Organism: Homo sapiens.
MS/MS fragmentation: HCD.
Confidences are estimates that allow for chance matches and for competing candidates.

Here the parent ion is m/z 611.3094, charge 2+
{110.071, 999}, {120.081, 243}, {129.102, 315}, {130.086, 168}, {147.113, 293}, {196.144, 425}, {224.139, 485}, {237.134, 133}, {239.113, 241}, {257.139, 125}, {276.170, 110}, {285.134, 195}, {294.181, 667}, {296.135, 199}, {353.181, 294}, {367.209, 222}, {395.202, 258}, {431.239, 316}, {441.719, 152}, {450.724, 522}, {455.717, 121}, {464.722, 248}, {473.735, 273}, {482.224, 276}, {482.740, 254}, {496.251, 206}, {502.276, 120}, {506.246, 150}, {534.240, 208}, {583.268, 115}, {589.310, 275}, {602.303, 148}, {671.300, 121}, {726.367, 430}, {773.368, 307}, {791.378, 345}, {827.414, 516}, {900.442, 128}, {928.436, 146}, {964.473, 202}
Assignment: GTVHTHSAHFK
Certainty: 0.99
Formula: C54H80N18O15
Theoretical neutral mass: 1220.6051 Da
Share of listed intensity explained: 75%
Measured neutral mass: 1220.604 Da
Assignments: 110.071 = immonium H, 120.081 = immonium F, 129.102 = y1-H2O, 130.086 = y1-NH3, 147.113 = y1, 237.134 = int. VH, 239.113 = int. HT, 257.139 = int. HF-CO, 276.170 = y2-H2O, 285.134 = int. HF, 294.181 = y2, 296.135 = int. HSA, 367.209 = a4, 395.202 = b4, 431.239 = y3, 455.717 = b9-H2O²⁺, 464.722 = b9²⁺, 473.735 = y8-H2O²⁺, 482.740 = y8²⁺, 496.251 = b5, 502.276 = y4, 589.310 = y5, 602.303 = prec-H2O²⁺, 726.367 = y6, 773.368 = b8-H2O, 791.378 = b8, 827.414 = y7, 900.442 = a9, 928.436 = b9, 964.473 = y8